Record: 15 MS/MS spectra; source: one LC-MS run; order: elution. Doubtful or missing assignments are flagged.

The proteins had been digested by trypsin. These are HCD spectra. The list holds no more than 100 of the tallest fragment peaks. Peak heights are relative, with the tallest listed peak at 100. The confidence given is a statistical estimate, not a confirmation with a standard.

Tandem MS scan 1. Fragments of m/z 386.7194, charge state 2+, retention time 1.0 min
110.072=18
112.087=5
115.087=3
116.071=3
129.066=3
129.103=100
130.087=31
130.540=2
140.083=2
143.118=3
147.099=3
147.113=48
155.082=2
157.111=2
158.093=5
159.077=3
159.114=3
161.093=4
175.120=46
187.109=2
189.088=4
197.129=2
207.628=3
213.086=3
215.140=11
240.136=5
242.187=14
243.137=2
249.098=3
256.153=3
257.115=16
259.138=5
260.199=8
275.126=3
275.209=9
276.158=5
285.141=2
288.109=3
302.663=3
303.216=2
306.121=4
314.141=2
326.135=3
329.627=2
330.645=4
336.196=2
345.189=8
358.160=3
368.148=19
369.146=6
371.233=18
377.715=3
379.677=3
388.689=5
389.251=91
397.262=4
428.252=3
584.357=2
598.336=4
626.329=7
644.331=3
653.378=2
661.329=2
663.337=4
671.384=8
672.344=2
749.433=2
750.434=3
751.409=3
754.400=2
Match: TSRPPSK
Estimated probability: 80%
Peaks accounted for:
- 112.087: immonium R-NH3
- 129.103: y1-H2O
- 130.087: y1-NH3
- 147.113: y1
- 161.093: a2
- 189.088: b2
- 336.196: y6++
- 345.189: b3
- 377.715: prec-H2O++
- 428.252: y4
- 584.357: y5
- 598.336: a6
- 626.329: b6
- 653.378: y6-H2O
- 671.384: y6

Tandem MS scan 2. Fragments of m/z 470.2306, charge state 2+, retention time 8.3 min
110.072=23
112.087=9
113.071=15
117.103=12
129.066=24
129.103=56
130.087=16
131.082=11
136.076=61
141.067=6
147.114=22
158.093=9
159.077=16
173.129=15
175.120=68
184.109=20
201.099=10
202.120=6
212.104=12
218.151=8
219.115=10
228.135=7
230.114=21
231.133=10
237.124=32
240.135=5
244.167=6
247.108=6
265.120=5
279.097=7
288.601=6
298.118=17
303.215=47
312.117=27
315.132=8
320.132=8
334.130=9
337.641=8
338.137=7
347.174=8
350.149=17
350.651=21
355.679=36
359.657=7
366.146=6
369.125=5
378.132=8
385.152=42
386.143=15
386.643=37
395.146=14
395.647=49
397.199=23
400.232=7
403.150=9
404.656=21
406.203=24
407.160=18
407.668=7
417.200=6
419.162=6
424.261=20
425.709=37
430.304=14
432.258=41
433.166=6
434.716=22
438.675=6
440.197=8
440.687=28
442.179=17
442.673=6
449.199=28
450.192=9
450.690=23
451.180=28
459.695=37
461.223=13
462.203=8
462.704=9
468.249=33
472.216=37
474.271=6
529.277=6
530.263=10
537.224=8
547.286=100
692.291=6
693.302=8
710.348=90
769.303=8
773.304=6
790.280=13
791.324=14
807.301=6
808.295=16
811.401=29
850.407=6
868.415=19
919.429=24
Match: AGTYDEKR
Estimated probability: 99%
Theoretical neutral mass: 938.4458 Da
Precursor mass error: +0.9 ppm
Peaks accounted for:
- 112.087: immonium R-NH3
- 129.066: b2
- 136.076: immonium Y
- 158.093: y1-NH3
- 175.120: y1
- 202.120: a3
- 212.104: b3-H2O
- 230.114: b3
- 303.215: y2
- 355.679: y5++
- 397.199: y6-H2O++
- 406.203: y6++
- 425.709: y7-H2O++
- 432.258: y3
- 434.716: y7++
- 461.223: prec-H2O++
- 529.277: y4-H2O
- 530.263: y4-NH3
- 547.286: y4
- 710.348: y5
- 811.401: y6
- 850.407: y7-H2O
- 868.415: y7

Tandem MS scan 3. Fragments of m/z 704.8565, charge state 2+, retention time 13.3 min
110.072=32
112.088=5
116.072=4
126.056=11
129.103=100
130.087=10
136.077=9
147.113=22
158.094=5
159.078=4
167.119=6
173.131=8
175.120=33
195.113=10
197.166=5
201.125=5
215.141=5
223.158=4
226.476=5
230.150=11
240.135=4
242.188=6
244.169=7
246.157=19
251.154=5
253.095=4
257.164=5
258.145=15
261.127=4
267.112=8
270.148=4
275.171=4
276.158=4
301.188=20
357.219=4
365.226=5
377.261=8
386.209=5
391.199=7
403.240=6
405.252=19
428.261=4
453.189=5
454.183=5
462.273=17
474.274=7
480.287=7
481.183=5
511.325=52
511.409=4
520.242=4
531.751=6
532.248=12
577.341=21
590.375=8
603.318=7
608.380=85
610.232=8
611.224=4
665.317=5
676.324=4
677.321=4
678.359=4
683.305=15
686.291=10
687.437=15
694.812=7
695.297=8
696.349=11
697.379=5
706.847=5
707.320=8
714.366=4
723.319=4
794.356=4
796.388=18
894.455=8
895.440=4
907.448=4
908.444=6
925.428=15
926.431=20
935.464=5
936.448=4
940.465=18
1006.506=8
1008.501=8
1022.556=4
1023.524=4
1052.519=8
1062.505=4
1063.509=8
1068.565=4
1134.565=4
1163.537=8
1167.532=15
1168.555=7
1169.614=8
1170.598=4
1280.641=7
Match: KLDSAYQEAQQK
Estimated probability: 90%
Theoretical neutral mass: 1407.6994 Da
Precursor mass error: -0.7 ppm
Peaks accounted for:
- 129.103: y1-H2O
- 130.087: y1-NH3
- 136.077: immonium Y
- 147.113: y1
- 242.188: b2
- 257.164: y2-H2O
- 258.145: y2-NH3
- 275.171: y2
- 357.219: b3
- 386.209: y3-NH3
- 403.240: y3
- 474.274: y4
- 603.318: y5
- 678.359: b6
- 696.349: prec-NH3++
- 714.366: y6-NH3
- 894.455: y7
- 935.464: b8
- 1006.506: b9
- 1052.519: y9
- 1134.565: b10
- 1167.532: y10
- 1280.641: y11
Apparently also in the isolation window: GGNDHEIYESER/2 at m/z 703.30, with y1 175.120, y3 391.199, b5 481.183, y4 520.242, b6 610.232, y5 683.305, b7 723.319, y8 1062.505

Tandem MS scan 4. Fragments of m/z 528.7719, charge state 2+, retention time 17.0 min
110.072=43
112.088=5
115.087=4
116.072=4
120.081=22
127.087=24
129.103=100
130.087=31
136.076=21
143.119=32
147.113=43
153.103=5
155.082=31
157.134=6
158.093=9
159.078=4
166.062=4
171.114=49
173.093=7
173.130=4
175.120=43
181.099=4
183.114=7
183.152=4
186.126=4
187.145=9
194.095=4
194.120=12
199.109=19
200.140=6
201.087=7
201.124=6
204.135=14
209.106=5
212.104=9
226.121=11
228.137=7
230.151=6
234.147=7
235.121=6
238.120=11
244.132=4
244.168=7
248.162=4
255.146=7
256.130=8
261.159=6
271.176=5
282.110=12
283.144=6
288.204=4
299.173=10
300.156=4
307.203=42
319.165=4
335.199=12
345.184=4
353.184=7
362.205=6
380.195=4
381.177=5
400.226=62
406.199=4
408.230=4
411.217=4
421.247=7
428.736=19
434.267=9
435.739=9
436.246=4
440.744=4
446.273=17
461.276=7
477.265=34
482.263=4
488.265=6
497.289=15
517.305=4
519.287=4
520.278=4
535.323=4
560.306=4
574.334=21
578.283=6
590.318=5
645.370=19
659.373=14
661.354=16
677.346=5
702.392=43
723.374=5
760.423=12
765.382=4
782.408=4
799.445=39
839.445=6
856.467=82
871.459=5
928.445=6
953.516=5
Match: KYEVEFNK
Estimated probability: 90%
Theoretical neutral mass: 1055.5288 Da
Precursor mass error: +0.5 ppm
Peaks accounted for:
- 120.081: immonium F
- 129.103: y1-H2O
- 130.087: y1-NH3
- 136.076: immonium Y
- 147.113: y1
- 244.132: y2-NH3
- 261.159: y2
- 408.230: y3
- 520.278: b4
- 765.382: y6
- 928.445: y7
Apparently also in the isolation window: TPGPGAQSALR/2 at m/z 527.79, with y1 175.120, b2 199.109, b3 256.130, y2 288.204, b4 353.184, y4 446.273, y5 574.334, y6 645.370, y7 702.392, y8 799.445, y9 856.467, y10 953.516

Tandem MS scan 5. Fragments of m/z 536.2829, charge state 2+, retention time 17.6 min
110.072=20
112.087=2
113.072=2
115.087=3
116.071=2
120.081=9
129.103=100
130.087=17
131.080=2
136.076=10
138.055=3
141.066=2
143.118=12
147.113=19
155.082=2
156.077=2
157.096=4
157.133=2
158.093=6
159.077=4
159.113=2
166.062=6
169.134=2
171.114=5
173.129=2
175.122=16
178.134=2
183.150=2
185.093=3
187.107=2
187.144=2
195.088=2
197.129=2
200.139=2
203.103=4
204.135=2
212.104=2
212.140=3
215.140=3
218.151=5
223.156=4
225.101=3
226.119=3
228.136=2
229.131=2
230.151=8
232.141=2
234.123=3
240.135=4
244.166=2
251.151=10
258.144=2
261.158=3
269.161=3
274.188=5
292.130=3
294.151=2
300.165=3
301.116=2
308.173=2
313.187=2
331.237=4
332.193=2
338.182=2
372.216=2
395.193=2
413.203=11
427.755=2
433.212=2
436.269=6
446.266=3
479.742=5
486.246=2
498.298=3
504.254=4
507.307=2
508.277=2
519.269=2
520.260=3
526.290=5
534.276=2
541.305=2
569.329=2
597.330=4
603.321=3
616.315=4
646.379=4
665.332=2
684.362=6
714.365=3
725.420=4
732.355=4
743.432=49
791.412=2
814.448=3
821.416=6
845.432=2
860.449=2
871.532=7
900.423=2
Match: LHGVAFDANK
Estimated probability: 99%
Theoretical neutral mass: 1070.5509 Da
Precursor mass error: +0.3 ppm
Peaks accounted for:
- 110.072: immonium H
- 120.081: immonium F
- 129.103: y1-H2O
- 130.087: y1-NH3
- 147.113: y1
- 223.156: a2
- 251.151: b2
- 261.158: y2
- 308.173: b3
- 332.193: y3
- 479.742: y9++
- 665.332: y6
- 821.416: y8

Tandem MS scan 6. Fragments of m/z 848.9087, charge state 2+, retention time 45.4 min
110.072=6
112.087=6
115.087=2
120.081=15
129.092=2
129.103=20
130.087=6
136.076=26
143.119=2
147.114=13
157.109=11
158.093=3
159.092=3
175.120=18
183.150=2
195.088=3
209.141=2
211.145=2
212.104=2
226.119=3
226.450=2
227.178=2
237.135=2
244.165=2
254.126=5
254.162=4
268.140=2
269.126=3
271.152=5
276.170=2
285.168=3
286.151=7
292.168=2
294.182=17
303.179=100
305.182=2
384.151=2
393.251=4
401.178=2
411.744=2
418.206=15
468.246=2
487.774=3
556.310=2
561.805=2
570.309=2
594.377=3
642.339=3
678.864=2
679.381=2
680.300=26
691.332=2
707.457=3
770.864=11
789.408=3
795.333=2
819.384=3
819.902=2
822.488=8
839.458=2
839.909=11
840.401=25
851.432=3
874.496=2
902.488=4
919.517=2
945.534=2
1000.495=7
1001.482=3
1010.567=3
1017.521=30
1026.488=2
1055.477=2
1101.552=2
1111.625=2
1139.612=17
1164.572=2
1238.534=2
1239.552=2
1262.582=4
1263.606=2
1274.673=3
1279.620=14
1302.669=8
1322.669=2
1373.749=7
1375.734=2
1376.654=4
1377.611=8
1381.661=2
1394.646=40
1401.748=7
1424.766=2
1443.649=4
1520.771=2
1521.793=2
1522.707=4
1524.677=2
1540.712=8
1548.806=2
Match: RPPGYAFIDFDDQR
Estimated probability: 98%
Theoretical neutral mass: 1695.8005 Da
Precursor mass error: +1.4 ppm
Peaks accounted for:
- 112.087: immonium R-NH3
- 120.081: immonium F
- 136.076: immonium Y
- 157.109: y1-H2O
- 158.093: y1-NH3
- 175.120: y1
- 237.135: b2-NH3
- 254.162: b2
- 285.168: y2-H2O
- 286.151: y2-NH3
- 303.179: y2
- 401.178: y3-NH3
- 418.206: y3
- 642.339: b6
- 680.300: y5
- 770.864: y13++
- 789.408: b7
- 795.333: y6
- 839.909: prec-H2O++
- 840.401: prec-NH3++
- 874.496: a8
- 902.488: b8
- 1000.495: b9-NH3
- 1017.521: b9
- 1055.477: y8
- 1262.582: b11-NH3
- 1279.620: b11
- 1377.611: b12-NH3
- 1394.646: b12
- 1443.649: y12
- 1522.707: b13
- 1540.712: y13
Apparently also in the isolation window: NRPIIIDSTEYVFK/2 at m/z 847.96, with y1 147.114, b2 271.152, y2 294.182, y3 393.251, b5 594.377, b6 707.457, b7 822.488, b9 1010.567, y9 1101.552, b10 1139.612, b11 1302.669, b12 1401.748, y12 1424.766, b13 1548.806

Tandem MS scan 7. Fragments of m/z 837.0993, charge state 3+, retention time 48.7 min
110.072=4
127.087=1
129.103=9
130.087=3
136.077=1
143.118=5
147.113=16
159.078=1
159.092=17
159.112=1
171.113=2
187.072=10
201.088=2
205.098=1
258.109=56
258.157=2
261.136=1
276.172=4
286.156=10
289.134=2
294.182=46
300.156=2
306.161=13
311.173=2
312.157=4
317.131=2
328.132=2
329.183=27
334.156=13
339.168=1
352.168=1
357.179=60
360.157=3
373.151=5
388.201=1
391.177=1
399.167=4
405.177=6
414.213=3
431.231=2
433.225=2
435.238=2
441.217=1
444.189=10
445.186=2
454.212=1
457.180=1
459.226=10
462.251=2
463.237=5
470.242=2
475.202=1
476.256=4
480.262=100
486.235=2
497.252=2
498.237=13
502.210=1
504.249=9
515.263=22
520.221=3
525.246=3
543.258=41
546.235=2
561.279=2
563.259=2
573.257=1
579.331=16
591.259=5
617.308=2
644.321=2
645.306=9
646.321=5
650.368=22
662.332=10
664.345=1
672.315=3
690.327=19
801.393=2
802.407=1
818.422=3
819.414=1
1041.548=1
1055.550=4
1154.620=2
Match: RPDLEPYIGLHYPATDIPQASR
Estimated probability: 55%
Peaks accounted for:
- 110.072: immonium H
- 136.077: immonium Y
- 306.161: b5++
- 352.168: b3-NH3
- 1041.548: b9
- 1055.550: y10
- 1154.620: b10

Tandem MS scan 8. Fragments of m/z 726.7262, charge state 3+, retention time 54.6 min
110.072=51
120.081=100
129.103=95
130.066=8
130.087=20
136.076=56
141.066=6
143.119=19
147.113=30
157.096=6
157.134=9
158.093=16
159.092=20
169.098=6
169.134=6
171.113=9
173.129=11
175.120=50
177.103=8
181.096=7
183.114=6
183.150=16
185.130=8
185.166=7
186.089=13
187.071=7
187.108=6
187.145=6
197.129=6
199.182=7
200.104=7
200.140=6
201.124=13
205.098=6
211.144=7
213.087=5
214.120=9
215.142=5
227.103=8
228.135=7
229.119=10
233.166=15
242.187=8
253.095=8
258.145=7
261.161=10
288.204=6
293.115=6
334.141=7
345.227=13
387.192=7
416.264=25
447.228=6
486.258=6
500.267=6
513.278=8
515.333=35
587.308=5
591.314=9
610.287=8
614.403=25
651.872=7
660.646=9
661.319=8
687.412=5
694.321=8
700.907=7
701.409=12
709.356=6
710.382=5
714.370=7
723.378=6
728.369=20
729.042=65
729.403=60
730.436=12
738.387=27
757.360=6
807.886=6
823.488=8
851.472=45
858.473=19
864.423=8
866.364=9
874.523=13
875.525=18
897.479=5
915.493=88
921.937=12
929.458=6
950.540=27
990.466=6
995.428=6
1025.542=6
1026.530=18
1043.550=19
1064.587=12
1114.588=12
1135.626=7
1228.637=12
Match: KLYGEFLVNAQGEDVVAGIR
Estimated probability: 99%
Theoretical neutral mass: 2177.1481 Da
Precursor mass error: +4.0 ppm
Peaks accounted for:
- 120.081: immonium F
- 136.076: immonium Y
- 143.119: VA-CO internal
- 158.093: y1-NH3
- 171.113: VA internal
- 175.120: y1
- 186.089: NA internal
- 187.071: GE internal
- 200.104: AQ internal
- 214.120: VN internal
- 228.135: VAG internal
- 233.166: FL-CO internal
- 242.187: b2
- 261.161: FL internal
- 288.204: y2
- 334.141: GEF internal
- 345.227: y3
- 416.264: y4
- 447.228: GEFL internal
- 513.278: y10-H2O++
- 515.333: y5
- 591.314: b5
- 614.403: y6
- 738.387: b6
- 851.472: b7
- 858.473: y8
- 897.479: y9-H2O
- 915.493: y9
- 950.540: b8
- 1025.542: y19++
- 1026.530: y10-NH3
- 1043.550: y10
- 1064.587: b9
- 1114.588: y11
- 1135.626: b10
- 1228.637: y12

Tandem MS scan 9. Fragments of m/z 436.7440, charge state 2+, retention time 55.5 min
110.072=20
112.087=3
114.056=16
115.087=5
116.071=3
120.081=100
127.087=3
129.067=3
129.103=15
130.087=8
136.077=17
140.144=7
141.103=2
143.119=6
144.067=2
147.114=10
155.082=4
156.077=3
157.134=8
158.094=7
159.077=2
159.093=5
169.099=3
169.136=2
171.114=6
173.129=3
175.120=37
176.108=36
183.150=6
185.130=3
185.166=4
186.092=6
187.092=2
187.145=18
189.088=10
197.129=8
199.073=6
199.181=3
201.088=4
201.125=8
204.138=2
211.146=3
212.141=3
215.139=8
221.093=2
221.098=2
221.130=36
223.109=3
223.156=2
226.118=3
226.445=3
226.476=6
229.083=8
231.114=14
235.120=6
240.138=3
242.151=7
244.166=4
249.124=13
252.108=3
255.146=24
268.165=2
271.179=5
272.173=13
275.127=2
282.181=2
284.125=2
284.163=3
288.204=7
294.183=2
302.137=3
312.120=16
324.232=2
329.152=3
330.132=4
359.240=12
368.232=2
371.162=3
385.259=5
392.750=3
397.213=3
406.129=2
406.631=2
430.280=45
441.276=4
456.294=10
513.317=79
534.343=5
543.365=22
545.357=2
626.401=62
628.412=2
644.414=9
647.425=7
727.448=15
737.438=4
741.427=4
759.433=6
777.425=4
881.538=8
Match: (ac)-ADTLAALR
Estimated probability: 99%
Theoretical neutral mass: 871.4763 Da
Precursor mass error: -3.3 ppm
Peaks accounted for:
- 112.087: immonium R-NH3
- 114.056: b1
- 158.094: y1-NH3
- 175.120: y1
- 201.088: a2
- 229.083: b2
- 271.179: y2-NH3
- 288.204: y2
- 302.137: a3
- 312.120: b3-H2O
- 330.132: b3
- 359.240: y3
- 430.280: y4
- 543.365: y5
- 626.401: y6-H2O
- 644.414: y6
- 741.427: y7-H2O
- 759.433: y7

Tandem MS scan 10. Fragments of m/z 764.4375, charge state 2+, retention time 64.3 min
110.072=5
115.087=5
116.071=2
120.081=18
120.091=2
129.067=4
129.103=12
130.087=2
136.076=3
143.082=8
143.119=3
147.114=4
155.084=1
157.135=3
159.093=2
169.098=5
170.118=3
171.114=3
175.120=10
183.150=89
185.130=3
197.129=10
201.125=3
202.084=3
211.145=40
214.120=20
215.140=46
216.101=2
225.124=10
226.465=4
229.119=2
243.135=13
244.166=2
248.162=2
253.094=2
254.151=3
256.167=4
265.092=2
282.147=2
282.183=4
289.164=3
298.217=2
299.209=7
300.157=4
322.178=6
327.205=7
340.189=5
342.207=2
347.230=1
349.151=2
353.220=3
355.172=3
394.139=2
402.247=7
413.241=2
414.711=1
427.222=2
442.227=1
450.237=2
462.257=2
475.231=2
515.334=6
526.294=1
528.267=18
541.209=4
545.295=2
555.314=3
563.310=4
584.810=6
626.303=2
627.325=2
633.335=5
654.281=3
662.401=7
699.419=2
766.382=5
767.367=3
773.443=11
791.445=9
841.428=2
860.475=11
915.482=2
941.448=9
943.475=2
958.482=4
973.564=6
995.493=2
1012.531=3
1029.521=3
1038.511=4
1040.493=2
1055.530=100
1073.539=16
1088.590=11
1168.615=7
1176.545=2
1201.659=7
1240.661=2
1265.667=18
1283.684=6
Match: AAALLDISPITDVTK
Estimated probability: 90%
Theoretical neutral mass: 1526.8556 Da
Precursor mass error: +3.2 ppm
Peaks accounted for:
- 115.087: a2
- 129.103: y1-H2O
- 130.087: y1-NH3
- 143.082: b2
- 147.114: y1
- 214.120: b3
- 248.162: y2
- 299.209: a4
- 327.205: b4
- 347.230: y3
- 462.257: y4
- 545.295: y5-H2O
- 555.314: b6
- 563.310: y5
- 773.443: y7
- 860.475: y8
- 973.564: y9
- 1088.590: y10
- 1201.659: y11

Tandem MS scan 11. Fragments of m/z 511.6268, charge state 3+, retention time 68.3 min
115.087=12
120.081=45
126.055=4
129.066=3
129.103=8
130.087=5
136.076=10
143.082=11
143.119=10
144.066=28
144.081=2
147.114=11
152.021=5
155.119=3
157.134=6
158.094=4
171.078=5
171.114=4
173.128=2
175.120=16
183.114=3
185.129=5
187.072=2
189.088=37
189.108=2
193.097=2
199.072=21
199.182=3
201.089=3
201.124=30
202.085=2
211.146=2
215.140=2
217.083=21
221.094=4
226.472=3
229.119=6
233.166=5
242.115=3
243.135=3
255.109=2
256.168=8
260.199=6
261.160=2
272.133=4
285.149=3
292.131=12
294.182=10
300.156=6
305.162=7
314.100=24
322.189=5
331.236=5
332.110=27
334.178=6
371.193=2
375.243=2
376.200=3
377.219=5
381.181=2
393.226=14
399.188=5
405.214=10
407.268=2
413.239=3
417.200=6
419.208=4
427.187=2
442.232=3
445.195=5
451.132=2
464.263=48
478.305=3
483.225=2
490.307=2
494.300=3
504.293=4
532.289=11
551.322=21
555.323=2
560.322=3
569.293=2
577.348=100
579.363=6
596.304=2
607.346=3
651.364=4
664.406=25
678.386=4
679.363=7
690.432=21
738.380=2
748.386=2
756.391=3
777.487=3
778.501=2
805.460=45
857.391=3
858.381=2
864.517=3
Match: AALEGLNSIIGYAIK
Estimated probability: 99%
Theoretical neutral mass: 1531.8610 Da
Precursor mass error: -1.6 ppm
Peaks accounted for:
- 115.087: a2
- 129.103: y1-H2O
- 130.087: y1-NH3
- 136.076: immonium Y
- 143.082: b2
- 147.114: y1
- 256.168: b3
- 260.199: y2
- 331.236: y3
- 442.232: b5
- 494.300: y4
- 551.322: y5
- 555.323: b6
- 664.406: y6
- 738.380: b8-H2O
- 756.391: b8
- 777.487: y7
- 864.517: y8

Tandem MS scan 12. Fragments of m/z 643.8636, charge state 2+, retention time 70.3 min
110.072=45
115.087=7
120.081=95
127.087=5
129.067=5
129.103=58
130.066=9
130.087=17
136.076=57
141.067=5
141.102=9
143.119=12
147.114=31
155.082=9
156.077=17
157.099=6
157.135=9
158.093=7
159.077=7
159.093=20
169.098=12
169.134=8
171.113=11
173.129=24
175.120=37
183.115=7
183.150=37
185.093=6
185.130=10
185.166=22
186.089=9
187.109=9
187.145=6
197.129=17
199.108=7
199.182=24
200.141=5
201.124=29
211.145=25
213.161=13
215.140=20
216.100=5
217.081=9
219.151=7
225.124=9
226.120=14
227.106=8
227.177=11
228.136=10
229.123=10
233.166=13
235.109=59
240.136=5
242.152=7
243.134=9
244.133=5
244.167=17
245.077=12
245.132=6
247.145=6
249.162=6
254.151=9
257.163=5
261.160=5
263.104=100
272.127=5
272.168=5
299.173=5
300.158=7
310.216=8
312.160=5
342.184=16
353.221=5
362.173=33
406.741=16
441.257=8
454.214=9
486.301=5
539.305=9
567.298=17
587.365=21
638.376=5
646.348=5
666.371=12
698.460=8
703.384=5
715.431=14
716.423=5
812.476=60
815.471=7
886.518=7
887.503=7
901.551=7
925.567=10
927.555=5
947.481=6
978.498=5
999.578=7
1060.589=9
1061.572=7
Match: DFVLPGAPMLVK
Estimated probability: 90%
Theoretical neutral mass: 1285.7104 Da
Precursor mass error: +1.7 ppm
Peaks accounted for:
- 120.081: immonium F
- 129.103: y1-H2O
- 130.087: y1-NH3
- 147.114: y1
- 226.120: PGA internal
- 235.109: a2
- 263.104: b2
- 310.216: VLP internal
- 362.173: b3
- 406.741: y8++
- 441.257: PMLV internal
- 454.214: PGAPM internal
- 567.298: PGAPML internal
- 587.365: y5
- 812.476: y8
- 925.567: y9

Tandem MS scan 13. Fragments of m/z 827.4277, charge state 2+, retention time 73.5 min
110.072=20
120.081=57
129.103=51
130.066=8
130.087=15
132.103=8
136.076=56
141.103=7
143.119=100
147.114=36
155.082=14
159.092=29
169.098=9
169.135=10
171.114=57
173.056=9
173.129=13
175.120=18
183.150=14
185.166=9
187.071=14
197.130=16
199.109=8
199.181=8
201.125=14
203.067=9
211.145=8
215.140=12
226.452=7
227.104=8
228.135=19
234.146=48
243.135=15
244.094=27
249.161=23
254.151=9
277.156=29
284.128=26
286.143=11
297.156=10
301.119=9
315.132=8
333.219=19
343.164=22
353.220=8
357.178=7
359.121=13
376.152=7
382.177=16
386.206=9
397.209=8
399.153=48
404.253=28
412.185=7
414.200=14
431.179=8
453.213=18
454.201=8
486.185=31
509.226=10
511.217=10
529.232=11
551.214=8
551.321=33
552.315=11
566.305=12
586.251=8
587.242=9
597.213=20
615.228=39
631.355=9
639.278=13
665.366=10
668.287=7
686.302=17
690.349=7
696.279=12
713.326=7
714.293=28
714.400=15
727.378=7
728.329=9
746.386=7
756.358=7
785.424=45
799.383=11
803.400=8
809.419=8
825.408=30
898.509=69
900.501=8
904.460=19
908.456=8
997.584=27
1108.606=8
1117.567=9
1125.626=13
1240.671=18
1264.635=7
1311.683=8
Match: GLGDADQVLAYFAVSK
Estimated probability: 99%
Theoretical neutral mass: 1652.8410 Da
Precursor mass error: -0.1 ppm
Peaks accounted for:
- 120.081: immonium F
- 129.103: y1-H2O
- 130.087: y1-NH3
- 136.076: immonium Y
- 143.119: a2
- 147.114: y1
- 171.114: b2
- 173.056: GD internal
- 187.071: DA internal
- 228.135: b3
- 234.146: y2
- 244.094: DQ internal
- 286.143: LGD internal
- 315.132: ADQ internal
- 333.219: y3
- 343.164: b4
- 357.178: LGDA internal
- 359.121: GDAD internal
- 382.177: AYF internal
- 386.206: a5
- 404.253: y4
- 414.200: b5
- 453.213: AYFA internal
- 511.217: b6-H2O
- 529.232: b6
- 551.321: y5
- 639.278: b7-H2O
- 756.358: b8
- 785.424: y7
- 898.509: y8
- 997.584: y9
- 1108.606: y10-NH3
- 1125.626: y10
- 1240.671: y11

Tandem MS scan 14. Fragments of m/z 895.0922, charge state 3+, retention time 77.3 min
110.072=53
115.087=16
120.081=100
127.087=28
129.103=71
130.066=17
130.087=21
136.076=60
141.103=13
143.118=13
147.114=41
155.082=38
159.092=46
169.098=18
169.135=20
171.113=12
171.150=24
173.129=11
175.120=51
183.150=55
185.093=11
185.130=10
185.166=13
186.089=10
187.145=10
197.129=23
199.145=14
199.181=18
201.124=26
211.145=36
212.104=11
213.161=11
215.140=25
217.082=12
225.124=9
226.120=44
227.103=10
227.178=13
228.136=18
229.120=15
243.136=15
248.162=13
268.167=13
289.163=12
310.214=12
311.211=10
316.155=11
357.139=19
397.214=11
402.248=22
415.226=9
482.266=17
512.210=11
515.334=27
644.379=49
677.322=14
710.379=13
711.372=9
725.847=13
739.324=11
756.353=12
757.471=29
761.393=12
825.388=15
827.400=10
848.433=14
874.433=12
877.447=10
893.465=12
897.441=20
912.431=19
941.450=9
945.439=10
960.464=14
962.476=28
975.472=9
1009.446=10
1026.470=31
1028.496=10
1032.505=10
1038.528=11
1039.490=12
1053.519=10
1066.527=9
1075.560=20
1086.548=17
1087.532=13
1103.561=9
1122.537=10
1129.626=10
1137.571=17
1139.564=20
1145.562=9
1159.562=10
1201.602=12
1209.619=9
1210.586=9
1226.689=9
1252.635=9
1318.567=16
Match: VENQEGVANFDDILLNSDAFM(ox)VAR
Estimated probability: 99%
Theoretical neutral mass: 2682.2595 Da
Precursor mass error: -1.8 ppm
Peaks accounted for:
- 120.081: immonium F
- 175.120: y1
- 201.124: a2
- 229.120: b2
- 710.379: y6
- 739.324: b7-NH3
- 756.353: b7
- 825.388: y7
- 827.400: b8
- 848.433: y8-CH4SO
- 912.431: y8
- 941.450: b9
- 962.476: y9-CH4SO
- 1009.446: y9-NH3
- 1026.470: y9
- 1075.560: y10-CH4SO
- 1122.537: y10-NH3
- 1139.564: y10
- 1252.635: y11
- 1318.567: b12

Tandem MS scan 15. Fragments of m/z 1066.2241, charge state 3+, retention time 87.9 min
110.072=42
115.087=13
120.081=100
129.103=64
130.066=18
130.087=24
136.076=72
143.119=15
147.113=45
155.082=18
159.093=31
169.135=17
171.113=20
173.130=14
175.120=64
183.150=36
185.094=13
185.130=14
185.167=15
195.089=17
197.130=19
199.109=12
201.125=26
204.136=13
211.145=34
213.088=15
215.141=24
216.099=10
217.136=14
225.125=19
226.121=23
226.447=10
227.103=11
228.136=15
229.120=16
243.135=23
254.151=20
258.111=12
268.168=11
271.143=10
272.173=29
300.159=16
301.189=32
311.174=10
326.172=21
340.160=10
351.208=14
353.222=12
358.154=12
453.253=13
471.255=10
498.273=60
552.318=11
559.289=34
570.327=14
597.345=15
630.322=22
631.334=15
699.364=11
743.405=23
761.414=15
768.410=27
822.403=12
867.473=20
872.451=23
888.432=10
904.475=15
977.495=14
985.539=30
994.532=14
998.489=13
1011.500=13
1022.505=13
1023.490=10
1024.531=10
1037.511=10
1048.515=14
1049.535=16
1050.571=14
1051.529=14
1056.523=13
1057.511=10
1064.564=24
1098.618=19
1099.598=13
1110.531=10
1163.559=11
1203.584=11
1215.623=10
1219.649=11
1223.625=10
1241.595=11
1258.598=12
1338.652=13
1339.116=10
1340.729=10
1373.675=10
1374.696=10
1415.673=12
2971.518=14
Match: TLTEALNSGQEVTAQEALELLIELAGTEPR
Estimated probability: 90%
Theoretical neutral mass: 3195.6511 Da
Precursor mass error: -0.2 ppm
Peaks accounted for:
- 175.120: y1
- 197.130: b2-H2O
- 215.141: b2
- 271.143: y5-H2O++
- 272.173: y2
- 559.289: y5
- 597.345: y11-H2O++
- 630.322: y6
- 743.405: b7
- 872.451: y8
- 985.539: y9
- 998.489: b10-NH3
- 1098.618: y10
- 1340.729: y12
- 1415.673: b14